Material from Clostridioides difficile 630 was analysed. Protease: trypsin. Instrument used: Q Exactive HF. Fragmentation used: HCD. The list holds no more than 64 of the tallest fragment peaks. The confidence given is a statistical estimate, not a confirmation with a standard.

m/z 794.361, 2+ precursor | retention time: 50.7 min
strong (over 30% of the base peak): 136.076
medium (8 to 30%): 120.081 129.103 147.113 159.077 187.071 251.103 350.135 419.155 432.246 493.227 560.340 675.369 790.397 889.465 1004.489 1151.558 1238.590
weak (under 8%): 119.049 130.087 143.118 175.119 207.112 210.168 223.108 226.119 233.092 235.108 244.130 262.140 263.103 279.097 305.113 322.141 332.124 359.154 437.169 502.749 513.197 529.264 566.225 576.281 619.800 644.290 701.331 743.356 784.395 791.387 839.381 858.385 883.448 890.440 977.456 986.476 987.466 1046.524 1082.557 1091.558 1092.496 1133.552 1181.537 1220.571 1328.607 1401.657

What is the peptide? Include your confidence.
{"DAYSFDVDDKGLDK": "secure, 99%"}

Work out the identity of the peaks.
147.113 -> y1+ | 262.140 -> y2+ | 432.246 -> y4+ | 560.340 -> y5+ | 675.369 -> y6+ | 790.397 -> y7+ | 889.465 -> y8+ | 1004.489 -> y9+ | 502.749 -> y9++ | 1151.558 -> y10+ | 576.281 -> y10++ | 1238.590 -> y11+ | 619.800 -> y11++ | 1401.657 -> y12+ | 701.331 -> y12++ | 187.071 -> b2+ | 350.135 -> b3+ | 437.169 -> b4+ | 129.103 -> y1-H2O+ | 130.087 -> y1-NH3+ | 244.130 -> y2-H2O+ | 986.476 -> y9-H2O+ | 987.466 -> y9-NH3+ | 1133.552 -> y10-H2O+ | 1220.571 -> y11-H2O+ | 332.124 -> b3-H2O+ | 419.155 -> b4-H2O+ | 566.225 -> b5-H2O+ | 159.077 -> a2+ | 322.141 -> a3+ | 207.112 -> int AY-CO | 223.108 -> int YS-CO | 233.092 -> int YS-H2O | 235.108 -> int AY | 251.103 -> int YS | 263.103 -> int FD | 359.154 -> int DDK | 513.197 -> int YSFD | 120.081 -> immonium F | 136.076 -> immonium Y